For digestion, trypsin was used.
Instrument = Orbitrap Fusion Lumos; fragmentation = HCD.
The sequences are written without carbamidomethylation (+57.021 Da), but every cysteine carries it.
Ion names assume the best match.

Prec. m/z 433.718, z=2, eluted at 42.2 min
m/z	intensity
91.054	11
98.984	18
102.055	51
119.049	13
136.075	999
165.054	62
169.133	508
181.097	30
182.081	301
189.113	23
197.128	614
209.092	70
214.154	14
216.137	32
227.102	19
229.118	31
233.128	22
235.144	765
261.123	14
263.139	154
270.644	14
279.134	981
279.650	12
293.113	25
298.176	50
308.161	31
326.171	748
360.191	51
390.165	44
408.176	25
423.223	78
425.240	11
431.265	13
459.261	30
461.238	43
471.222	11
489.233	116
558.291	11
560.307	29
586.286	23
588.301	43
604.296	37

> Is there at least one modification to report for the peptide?
No, none to report.

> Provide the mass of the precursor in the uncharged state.
The value is 865.421 Da, the product of (m/z − 1.00728) and 2.

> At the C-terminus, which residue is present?
Y (tyrosine).

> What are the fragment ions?
y1 +Y at 182.08 | y2 +P at 279.13 | y3 +E at 408.18 | y5 +PV at 604.30 | b2 +YV at 263.14 | b3 +P at 360.19 | b4 +V at 459.26 | b5 +E at 588.30 | y2-H2O at 261.12 | y3-H2O at 390.17 | y4-H2O at 489.23 | y5-H2O at 586.29 | a2 at 235.14 | a4 at 431.27 | a5 at 560.31 | internal-VP-CO at 169.13 | internal-VP at 197.13 | internal-EP-H2O at 209.09 | internal-EP at 227.10 | internal-VE at 229.12 | internal-PVE-H2O at 308.16 | internal-PVE at 326.17 | internal-PVEP at 423.22 | internal-VPVE at 425.24 | imm. E at 102.06 | imm. Y at 136.08

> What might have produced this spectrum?
YVPVEPY (confident, 98%)

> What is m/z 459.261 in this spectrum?
It is b4 at m/z 459.261: the first 4 residues (YVPV), charge 1+.

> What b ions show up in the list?
b2, b3, b4 and b5.

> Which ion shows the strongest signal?
m/z 136.075 is identified as imm. Y, representing the immonium ion of tyrosine.